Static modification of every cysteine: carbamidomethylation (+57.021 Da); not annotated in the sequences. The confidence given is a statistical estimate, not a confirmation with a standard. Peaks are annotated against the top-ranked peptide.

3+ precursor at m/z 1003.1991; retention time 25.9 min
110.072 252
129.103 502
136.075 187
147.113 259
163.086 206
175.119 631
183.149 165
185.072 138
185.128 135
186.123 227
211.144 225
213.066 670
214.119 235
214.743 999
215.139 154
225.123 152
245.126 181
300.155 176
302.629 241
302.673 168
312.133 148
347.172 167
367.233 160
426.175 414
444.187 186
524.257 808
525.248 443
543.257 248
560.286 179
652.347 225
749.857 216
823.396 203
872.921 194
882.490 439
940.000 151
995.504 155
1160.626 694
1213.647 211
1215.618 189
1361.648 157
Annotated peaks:
175.119 → y1 +R
524.257 → y4 +PHD
652.347 → y5 +K
1213.647 → y10
940.000 → y16++
1160.626 → y21++
347.172 → b3 +W[Trp->Kynurenin]GV
560.286 → b5 +NV
1215.618 → y22-H2O++
444.187 → b4-NH3
543.257 → b5-NH3
163.086 → a1
110.072 → H immonium
136.075 → Y immonium
Assignment: W[Trp->Kynurenin]GVNVQPLSGSPANFHVYTALLKPHDR - low, 40%
Observed mass: 3006.575 Da

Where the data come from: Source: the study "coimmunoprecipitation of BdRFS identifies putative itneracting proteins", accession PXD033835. Derived from Brachypodium distachyon. Co-IP eluates run briefly on 12.5% SDS-PAGE, excised as single band, reduced, alkylated, in-gel trypsin digested; nanoLC on C18 PepMap 25 cm, 30 min gradient; Q Exactive HF-X top-15 DDA with HCD. Protease for the digest: trypsin. Method used for fragmentation: HCD.